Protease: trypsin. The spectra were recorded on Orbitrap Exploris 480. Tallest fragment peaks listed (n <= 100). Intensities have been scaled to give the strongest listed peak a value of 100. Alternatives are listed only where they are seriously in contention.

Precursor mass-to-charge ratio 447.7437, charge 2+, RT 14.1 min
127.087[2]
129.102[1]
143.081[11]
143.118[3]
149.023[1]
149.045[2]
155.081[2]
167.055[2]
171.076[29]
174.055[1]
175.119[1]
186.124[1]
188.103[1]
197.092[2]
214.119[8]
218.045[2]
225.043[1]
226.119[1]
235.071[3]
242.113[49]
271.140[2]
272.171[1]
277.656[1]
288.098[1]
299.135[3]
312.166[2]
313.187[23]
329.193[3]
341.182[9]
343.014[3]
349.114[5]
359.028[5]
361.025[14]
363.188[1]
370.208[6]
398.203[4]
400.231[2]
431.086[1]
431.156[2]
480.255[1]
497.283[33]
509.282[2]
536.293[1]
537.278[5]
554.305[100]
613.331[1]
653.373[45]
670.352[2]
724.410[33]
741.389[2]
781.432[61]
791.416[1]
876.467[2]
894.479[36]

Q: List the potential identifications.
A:
1. VGSPGPAGPR	99%

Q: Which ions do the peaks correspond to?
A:
175.119: y1
272.171: y2
329.193: y3
400.231: y4
497.283: y5
554.305: y6
277.656: y6++
341.182: b4
398.203: b5
312.166: y3-NH3
480.255: y5-NH3
537.278: y6-NH3
226.119: b3-H2O
129.102: a2
313.187: a4
370.208: a5
894.479: precursor
242.113: int. GSP
299.135: int. GSPG